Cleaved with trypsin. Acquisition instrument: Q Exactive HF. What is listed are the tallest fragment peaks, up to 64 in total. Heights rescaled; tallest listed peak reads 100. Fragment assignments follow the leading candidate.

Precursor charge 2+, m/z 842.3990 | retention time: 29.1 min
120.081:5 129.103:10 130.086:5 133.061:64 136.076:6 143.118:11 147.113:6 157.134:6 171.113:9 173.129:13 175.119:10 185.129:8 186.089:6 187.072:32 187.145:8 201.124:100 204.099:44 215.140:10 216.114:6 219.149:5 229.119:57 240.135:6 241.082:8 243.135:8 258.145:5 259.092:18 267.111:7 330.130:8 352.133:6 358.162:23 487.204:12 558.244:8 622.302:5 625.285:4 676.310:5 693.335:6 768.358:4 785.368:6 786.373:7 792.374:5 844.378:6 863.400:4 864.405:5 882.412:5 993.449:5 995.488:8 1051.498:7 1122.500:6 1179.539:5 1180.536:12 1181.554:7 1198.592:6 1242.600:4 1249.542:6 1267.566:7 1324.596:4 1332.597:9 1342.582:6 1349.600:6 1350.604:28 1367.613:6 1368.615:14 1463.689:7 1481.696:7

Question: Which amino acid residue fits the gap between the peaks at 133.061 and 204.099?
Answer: It works out to 71.038, which fits alanine (A) (residue mass 71.037).

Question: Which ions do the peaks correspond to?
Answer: 133.061: y1 | 204.099: y2 | 229.119: b2 | 358.162: b3 | 487.204: b4 | 558.244: b5 | 785.368: b7 | 1179.539: b10 | 1367.613: b12 | 186.089: y2-H2O | 187.072: y2-NH3 | 995.488: y9-NH3 | 1249.542: b11-NH3 | 1349.600: b12-H2O | 201.124: a2 | 157.134: internal LA-CO | 185.129: internal LA | 187.145: internal TL-CO | 215.140: internal TL | 241.082: internal EE-H2O | 243.135: internal LE | 259.092: internal EE | 267.111: internal HE | 330.130: internal EEA

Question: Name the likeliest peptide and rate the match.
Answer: DLEEANIQHESTLAN - 99%

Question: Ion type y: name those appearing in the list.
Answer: y1 and y2.

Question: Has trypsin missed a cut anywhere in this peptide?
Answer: There are none.

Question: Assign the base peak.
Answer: Peak m/z 201.124 -> a2: the first 2 residues (DL), charge 1+, minus CO.